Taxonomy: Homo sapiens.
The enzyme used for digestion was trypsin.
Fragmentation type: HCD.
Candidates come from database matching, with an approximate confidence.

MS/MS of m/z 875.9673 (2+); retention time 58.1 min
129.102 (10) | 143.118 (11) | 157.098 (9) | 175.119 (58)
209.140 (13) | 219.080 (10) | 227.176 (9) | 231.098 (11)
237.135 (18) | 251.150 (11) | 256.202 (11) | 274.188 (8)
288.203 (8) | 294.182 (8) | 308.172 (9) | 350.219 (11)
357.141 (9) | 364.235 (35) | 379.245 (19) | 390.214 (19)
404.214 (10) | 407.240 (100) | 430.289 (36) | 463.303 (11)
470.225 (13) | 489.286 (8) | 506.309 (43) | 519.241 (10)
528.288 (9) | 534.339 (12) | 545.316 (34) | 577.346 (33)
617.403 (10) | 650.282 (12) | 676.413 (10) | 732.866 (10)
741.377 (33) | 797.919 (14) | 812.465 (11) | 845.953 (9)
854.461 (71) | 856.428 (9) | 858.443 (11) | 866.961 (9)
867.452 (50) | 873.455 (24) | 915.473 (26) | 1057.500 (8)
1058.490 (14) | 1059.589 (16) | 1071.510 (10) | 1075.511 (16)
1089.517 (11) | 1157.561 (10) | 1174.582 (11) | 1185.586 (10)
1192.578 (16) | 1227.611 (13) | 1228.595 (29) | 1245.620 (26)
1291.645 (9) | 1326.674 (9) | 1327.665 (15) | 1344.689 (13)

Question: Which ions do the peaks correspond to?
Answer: 175.119 = y1; 430.289 = y3; 545.316 = y4; 873.455 = y7; 1075.511 = y9; 1174.582 = y10; 1245.620 = y11; 1344.689 = y12; 741.377 = y13^2+; 797.919 = y14^2+; 157.098 = b1; 407.240 = b3; 506.309 = b4; 577.346 = b5; 676.413 = b6; 528.288 = y4-NH3; 856.428 = y7-NH3; 1057.500 = y9-H2O; 1058.490 = y9-NH3; 1157.561 = y10-NH3; 1227.611 = y11-H2O; 1228.595 = y11-NH3; 1326.674 = y12-H2O; 1327.665 = y12-NH3; 732.866 = y13-NH3^2+; 129.102 = a1; 379.245 = a3; 866.961 = prec-H2O^2+; 867.452 = prec-NH3^2+; 209.140 = int(HV-CO); 237.135 = int(HV); 251.150 = int(LH); 308.172 = int(HVA); 350.219 = int(LHV)

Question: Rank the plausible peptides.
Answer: (carb)-LLHVAVSDVNDDVRR
Estimated confidence: near certain, 99%
Lower-ranked matches: none close

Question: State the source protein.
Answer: 26S proteasome non-ATPase regulatory subunit 1 (PSMD1, Q99460), residues 602 to 616.

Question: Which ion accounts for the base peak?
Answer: You are looking at b3 at m/z 407.240, which corresponds to the first 3 residues (LLH), charge 1+.

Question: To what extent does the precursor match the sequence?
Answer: The error is +4.5 ppm relative to the theoretical m/z of 875.9634.

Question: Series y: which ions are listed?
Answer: y1, y3, y4, y7, y9, y10, y11, y12, y13 and y14.